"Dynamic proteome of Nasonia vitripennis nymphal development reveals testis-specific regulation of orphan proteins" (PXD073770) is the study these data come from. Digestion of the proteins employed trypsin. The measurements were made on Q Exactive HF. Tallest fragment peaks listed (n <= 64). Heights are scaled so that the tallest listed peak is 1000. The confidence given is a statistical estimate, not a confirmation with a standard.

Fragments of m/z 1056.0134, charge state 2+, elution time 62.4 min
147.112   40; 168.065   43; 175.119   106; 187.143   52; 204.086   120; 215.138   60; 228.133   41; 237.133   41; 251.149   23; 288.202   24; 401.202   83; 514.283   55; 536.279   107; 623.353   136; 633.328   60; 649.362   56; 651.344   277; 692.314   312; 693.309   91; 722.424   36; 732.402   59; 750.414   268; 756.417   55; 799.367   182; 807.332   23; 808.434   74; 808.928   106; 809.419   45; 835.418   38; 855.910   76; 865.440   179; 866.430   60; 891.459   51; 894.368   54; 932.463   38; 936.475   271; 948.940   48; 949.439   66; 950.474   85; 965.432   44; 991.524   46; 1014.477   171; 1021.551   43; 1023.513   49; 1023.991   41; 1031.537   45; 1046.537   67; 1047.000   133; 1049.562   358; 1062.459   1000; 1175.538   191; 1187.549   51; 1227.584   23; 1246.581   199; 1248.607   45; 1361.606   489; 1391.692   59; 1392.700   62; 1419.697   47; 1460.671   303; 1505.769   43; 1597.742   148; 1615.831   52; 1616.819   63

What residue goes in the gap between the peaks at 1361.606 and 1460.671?
The difference is 99.065, which corresponds to valine (V), residue mass 99.068.

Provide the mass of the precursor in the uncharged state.
2110.012 Da, i.e. (m/z − 1.00728) × 2.

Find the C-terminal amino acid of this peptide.
R (arginine).

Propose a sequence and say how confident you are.
TLADLHVDALPASDGMNGASR
Probability correct: 99%
Not ruled out: nothing close

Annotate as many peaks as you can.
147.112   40 unassigned; 168.065   43 unassigned; 175.119   106 y1; 187.143   52 a2; 204.086   120 unassigned; 215.138   60 b2; 228.133   41 unassigned; 237.133   41 int HV; 251.149   23 int LH; 288.202   24 unassigned; 401.202   83 b4; 514.283   55 b5; 536.279   107 unassigned; 623.353   136 a6; 633.328   60 b6-H2O; 649.362   56 unassigned; 651.344   277 b6; 692.314   312 y7; 693.309   91 unassigned; 722.424   36 unassigned; 732.402   59 b7-H2O; 750.414   268 b7; 756.417   55 unassigned; 799.367   182 y16^2; 807.332   23 y8; 808.434   74 unassigned; 808.928   106 unassigned; 809.419   45 unassigned; 835.418   38 unassigned; 855.910   76 y17^2; 865.440   179 b8; 866.430   60 unassigned; 891.459   51 unassigned; 894.368   54 y9; 932.463   38 unassigned; 936.475   271 b9; 948.940   48 y19^2; 949.439   66 y19^2 iso1; 950.474   85 unassigned; 965.432   44 unassigned; 991.524   46 unassigned; 1014.477   171 unassigned; 1021.551   43 unassigned; 1023.513   49 unassigned; 1023.991   41 unassigned; 1031.537   45 b10-H2O; 1046.537   67 unassigned; 1047.000   133 precursor-H2O^2; 1049.562   358 b10; 1062.459   1000 y11; 1175.538   191 y12; 1187.549   51 unassigned; 1227.584   23 unassigned; 1246.581   199 y13; 1248.607   45 unassigned; 1361.606   489 y14; 1391.692   59 unassigned; 1392.700   62 unassigned; 1419.697   47 b14; 1460.671   303 y15; 1505.769   43 unassigned; 1597.742   148 y16; 1615.831   52 unassigned; 1616.819   63 unassigned

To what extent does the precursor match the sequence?
m/z (calc) = 1056.0129; error = +0.4 ppm.

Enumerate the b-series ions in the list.
b2, b4, b5, b6, b7, b8, b9, b10 and b14.